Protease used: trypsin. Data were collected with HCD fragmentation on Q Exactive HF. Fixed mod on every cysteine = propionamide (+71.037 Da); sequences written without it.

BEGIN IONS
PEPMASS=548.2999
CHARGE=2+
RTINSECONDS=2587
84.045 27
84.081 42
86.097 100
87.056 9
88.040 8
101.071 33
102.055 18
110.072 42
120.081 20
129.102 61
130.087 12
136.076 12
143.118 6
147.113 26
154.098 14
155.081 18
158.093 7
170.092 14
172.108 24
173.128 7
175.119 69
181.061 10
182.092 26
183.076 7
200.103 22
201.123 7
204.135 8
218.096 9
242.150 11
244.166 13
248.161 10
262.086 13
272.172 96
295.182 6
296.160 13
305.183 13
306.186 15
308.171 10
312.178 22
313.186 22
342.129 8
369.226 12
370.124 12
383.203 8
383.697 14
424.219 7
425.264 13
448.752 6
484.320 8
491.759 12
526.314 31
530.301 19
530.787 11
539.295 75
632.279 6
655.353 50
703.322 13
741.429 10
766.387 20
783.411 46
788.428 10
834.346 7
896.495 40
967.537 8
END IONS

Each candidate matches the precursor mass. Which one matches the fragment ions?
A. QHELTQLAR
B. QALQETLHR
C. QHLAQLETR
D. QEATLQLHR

Chosen: B (QALQETLHR). Number of matched b and y ions: 2 for A, 11 for B, 2 for C and 4 for D.

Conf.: 99%
Fragment annotation: 86.097 L/I immonium, 539.295 precursor-H2O++, 175.119 y1, 655.353 y5, 783.411 y6, 110.072 H immonium, 896.495 y7, 101.071 a1, 526.314 y4, 84.045 E-H2O immonium, 182.092 b2-H2O, 172.108 a2, 200.103 b2, 313.186 b3, 312.178 y2, 766.387 y6-NH3, 102.055 E immonium, 383.697 y6-NH3++, 296.160 b3-NH3, 425.264 y3, 242.150 internal-LQ, 967.537 y8, 383.203 y6-H2O++, 183.076 b2-NH3, 424.219 b4-NH3, 158.093 y1-NH3, 448.752 y7++